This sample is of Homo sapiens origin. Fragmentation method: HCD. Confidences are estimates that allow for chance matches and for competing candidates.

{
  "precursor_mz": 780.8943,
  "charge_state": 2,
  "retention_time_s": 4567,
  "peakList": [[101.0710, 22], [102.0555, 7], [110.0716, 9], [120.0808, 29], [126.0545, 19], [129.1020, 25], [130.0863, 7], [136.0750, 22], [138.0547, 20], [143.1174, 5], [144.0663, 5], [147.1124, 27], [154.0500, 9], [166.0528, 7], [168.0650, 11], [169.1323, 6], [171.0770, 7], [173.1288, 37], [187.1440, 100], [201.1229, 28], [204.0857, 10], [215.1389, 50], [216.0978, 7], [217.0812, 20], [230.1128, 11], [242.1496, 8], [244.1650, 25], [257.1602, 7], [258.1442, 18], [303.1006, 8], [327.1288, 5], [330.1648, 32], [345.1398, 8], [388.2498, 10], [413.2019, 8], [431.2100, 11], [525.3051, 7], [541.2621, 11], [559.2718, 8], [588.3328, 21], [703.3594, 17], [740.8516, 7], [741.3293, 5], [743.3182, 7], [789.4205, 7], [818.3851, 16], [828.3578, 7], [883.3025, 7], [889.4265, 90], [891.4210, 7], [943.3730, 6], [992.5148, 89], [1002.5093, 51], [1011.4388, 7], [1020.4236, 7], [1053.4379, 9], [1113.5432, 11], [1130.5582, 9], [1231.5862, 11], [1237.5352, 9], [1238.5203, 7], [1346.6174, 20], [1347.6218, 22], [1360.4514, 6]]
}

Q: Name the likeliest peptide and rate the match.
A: TLDTQIADDAELQK
Reliability: 0.99

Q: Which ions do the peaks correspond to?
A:
- Q immonium, 101.0710
- E immonium, 102.0555
- y1-H2O, 129.1020
- y1-NH3, 130.0863
- y1, 147.1124
- a2, 187.1440
- b2, 215.1389
- internal DT, 217.0812
- internal TQ, 230.1128
- internal QI, 242.1496
- y2-H2O, 257.1602
- y2-NH3, 258.1442
- internal DTQ-H2O, 327.1288
- b3, 330.1648
- internal DTQ, 345.1398
- y3, 388.2498
- b4-H2O, 413.2019
- b4, 431.2100
- b5-H2O, 541.2621
- b5, 559.2718
- y5, 588.3328
- y6, 703.3594
- y7, 818.3851
- y8, 889.4265
- y9, 1002.5093
- y10-NH3, 1113.5432
- y10, 1130.5582
- y12, 1346.6174
- y12 13C, 1347.6218

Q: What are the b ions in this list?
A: b2, b3, b4 and b5.

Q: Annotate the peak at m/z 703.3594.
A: The peak at m/z 703.3594 is y6: the last 6 residues (DAELQK), charge 1+.

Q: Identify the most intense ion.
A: That peak, m/z 187.1440, is a2: the first 2 residues (TL), charge 1+, minus CO.